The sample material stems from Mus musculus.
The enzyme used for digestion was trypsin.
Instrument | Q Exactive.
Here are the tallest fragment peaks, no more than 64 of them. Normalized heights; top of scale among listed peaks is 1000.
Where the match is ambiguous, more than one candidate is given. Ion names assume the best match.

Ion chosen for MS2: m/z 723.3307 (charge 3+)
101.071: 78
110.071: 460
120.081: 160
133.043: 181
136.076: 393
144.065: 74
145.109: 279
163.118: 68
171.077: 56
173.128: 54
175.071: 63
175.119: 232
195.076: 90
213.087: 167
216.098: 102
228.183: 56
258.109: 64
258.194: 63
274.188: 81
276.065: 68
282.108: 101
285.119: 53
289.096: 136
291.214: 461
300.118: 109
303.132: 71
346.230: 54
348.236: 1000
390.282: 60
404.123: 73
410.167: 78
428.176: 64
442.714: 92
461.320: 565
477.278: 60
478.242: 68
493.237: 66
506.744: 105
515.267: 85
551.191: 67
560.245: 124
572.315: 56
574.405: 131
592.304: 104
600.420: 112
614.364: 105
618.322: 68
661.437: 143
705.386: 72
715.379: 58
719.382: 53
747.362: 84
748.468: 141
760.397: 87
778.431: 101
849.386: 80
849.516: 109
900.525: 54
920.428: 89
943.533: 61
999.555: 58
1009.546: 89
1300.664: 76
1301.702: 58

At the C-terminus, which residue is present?
Lysine, i.e. K.

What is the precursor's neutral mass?
2166.970 Da, where the mass equals 3 times (m/z − 1.00728).

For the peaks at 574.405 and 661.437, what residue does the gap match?
The gap amounts to 87.032; the matching residue is serine (S) at residue mass 87.032.

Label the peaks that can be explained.
291.214 y1 +K(+144.10), 348.236 y2 +G, 461.320 y3 +I, 574.405 y4 +L, 661.437 y5 +S, 748.468 y6 +S, 849.516 y7 +T, 1009.546 y8 +C(+57.02), 1300.664 y10 +QY, 144.065 b1 +(+42.01)-T, 274.188 y1-NH3, 213.087 b2-H2O, 300.118 b3-H2O, 428.176 b4-H2O, 175.071 int. SS, 216.098 int. SQ, 276.065 int. DC(+57.02), 285.119 int. SSQ-H2O, 289.096 int. C(+57.02)Q, 303.132 int. SSQ, 404.123 int. DC(+57.02)Q, 551.191 int. QFDC(+57.02), 101.071 imm(Q), 120.081 imm(F), 133.043 imm(C(cam)), 136.076 imm(Y), 145.109 tag ion

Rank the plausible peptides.
(+42.01)-TSSQFDC(+57.02)QYC(+57.02)TSSLIGK(+144.10) - 0.99